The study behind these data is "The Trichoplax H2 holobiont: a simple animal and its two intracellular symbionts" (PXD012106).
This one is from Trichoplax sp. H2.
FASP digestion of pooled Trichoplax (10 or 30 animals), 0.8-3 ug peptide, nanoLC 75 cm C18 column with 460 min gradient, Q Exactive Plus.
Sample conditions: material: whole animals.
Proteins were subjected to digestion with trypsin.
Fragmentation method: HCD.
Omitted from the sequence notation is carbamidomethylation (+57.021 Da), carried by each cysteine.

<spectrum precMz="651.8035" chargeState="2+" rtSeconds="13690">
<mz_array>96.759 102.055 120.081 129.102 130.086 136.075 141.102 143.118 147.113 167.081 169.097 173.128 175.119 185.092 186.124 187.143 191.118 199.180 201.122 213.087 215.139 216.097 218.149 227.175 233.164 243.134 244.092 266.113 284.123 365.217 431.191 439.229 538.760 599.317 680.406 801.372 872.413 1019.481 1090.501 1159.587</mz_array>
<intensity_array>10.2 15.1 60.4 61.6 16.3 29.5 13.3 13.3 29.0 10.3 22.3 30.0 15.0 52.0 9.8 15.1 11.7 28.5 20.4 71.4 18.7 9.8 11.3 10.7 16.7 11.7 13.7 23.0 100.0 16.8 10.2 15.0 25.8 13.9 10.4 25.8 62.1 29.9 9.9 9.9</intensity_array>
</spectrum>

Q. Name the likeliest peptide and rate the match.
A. DPAFASDSFFAK (confidence 99%)

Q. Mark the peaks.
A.
ion	m/z
b3	284.123
b2	213.087
y8	872.413
y1-H2O	129.102
F immonium	120.081
a2	185.092
y9	1019.481
y1	147.113
y7	801.372
b3-H2O	266.113
int. PA	169.097
y2-NH3	201.122
y3	365.217
y1-NH3	130.086
y5	599.317
int. PA-CO	141.102
y2	218.149
b4	431.191